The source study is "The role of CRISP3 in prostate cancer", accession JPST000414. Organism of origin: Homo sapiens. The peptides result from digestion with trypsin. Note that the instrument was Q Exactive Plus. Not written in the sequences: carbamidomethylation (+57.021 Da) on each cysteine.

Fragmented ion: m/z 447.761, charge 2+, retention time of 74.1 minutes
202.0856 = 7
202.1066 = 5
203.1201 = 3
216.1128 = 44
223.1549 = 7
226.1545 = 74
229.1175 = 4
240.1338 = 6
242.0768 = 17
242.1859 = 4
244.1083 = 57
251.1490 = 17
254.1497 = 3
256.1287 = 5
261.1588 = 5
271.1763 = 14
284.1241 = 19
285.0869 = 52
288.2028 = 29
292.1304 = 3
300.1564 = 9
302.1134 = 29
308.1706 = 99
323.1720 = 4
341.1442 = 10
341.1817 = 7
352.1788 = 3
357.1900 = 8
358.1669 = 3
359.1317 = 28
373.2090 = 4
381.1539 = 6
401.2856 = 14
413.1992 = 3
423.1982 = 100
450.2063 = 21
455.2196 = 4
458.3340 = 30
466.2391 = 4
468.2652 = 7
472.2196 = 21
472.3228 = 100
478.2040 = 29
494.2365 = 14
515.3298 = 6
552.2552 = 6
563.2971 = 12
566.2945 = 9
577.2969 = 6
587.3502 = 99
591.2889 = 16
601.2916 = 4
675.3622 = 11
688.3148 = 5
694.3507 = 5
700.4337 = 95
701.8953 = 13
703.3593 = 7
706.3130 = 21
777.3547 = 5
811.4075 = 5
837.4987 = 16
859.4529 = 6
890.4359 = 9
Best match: GHLDALLR
Estimated confidence: 0.99
Other possibilities: none found
Chemical formula: C39H67N13O11 | Calculated mass: 893.5083 Da | Intensity explained: 48% | Protein match: Puromycin-sensitive aminopeptidase (NPEPPS, P55786) | Location: 699-706 | Protein's organism: Homo sapiens
Fragment annotation: 223.1549 int. HL-CO; 229.1175 int. LD; 251.1490 int. HL; 271.1763 y2-NH3; 288.2028 y2; 300.1564 int. LDA; 308.1706 b3; 401.2856 y3; 423.1982 b4; 466.2391 a5; 472.3228 y4; 494.2365 b5; 587.3502 y5; 700.4337 y6; 837.4987 y7